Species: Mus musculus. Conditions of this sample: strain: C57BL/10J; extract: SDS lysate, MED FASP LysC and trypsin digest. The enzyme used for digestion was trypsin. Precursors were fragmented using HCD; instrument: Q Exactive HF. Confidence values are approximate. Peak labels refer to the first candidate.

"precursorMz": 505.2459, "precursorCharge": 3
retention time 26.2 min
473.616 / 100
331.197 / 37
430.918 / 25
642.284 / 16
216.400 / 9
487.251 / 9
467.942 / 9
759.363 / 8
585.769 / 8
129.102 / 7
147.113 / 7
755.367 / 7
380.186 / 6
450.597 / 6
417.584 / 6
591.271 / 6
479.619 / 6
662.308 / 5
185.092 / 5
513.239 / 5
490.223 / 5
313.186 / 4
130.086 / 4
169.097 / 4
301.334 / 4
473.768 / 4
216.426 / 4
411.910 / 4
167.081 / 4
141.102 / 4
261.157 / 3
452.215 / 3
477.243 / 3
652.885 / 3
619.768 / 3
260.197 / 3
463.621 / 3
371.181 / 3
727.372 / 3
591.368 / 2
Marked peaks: y1 +K 147.113 | y3 +GG 261.157 | y6 +GGD 490.223 | y7 +T 591.271 | y8 +A 662.308 | y9 +P 759.363 | y9 2+ 380.186 | b5 513.239 | b6 +E 642.284 | b7 +L 755.367 | y1-H2O 129.102 | y1-NH3 130.086 | y9-H2O 2+ 371.181 | a7 727.372
What it could be: {"GRSPDELPATGGDGGK": "99%"}
PTMs: none | Molecular formula: C61H100N20O25 | Theoretical neutral mass: 1512.7168 Da | Precursor error: -0.6 ppm | Matched intensity: 24% | Bond coverage: 8 of 15 | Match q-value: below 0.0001 | Source protein: Protein diaphanous homolog 1 (Diaph1, O08808) | Protein's organism: Mus musculus | Measured neutral mass: 1512.716 Da | Residues whose order the peaks leave open: G1-D5, G11-D13